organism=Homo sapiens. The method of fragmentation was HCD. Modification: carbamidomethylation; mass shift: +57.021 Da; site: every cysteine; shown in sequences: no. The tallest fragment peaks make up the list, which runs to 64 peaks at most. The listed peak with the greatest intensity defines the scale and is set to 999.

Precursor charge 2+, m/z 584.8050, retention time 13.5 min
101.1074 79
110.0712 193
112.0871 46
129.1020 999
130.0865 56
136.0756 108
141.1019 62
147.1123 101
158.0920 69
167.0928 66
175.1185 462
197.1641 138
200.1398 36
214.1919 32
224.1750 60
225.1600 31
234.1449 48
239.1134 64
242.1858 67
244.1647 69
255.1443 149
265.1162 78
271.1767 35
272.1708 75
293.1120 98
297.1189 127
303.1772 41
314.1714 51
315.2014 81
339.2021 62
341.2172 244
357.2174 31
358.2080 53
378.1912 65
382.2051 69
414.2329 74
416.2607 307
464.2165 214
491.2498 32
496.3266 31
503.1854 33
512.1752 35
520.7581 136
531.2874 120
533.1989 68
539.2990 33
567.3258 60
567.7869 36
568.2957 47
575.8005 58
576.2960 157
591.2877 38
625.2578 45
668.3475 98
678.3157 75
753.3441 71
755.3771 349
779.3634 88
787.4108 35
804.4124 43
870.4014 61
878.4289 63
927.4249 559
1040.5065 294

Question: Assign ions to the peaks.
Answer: y1 +R (175.1185), y2 +Q (303.1772), y3 +L (416.2607), y4 +D (531.2874), y5 +H (668.3475), y6 +S (755.3771), y6^2 (378.1912), y7 +D (870.4014), y8 +G (927.4249), y8^2 (464.2165), y9 +L (1040.5065), y9^2 (520.7581), b2 +KL (242.1858), b4 +GD (414.2329), b7 +SHD (753.3441), y1-17 (158.0920), b2-18 (224.1750), b2-17 (225.1600), a1 (101.1074), a2 (214.1919), p-18^2 (575.8005), p-17^2 (576.2960), immonium H (110.0712), immonium R-17 (112.0871)

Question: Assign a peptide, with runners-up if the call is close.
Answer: KLGDSHDLQR (0.99)

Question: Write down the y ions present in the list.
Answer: y1, y2, y3, y4, y5, y6, y7, y8 and y9.

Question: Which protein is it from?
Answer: Spectrin alpha chain, non-erythrocytic 1 (SPTAN1, Q13813), residues 1334 to 1343.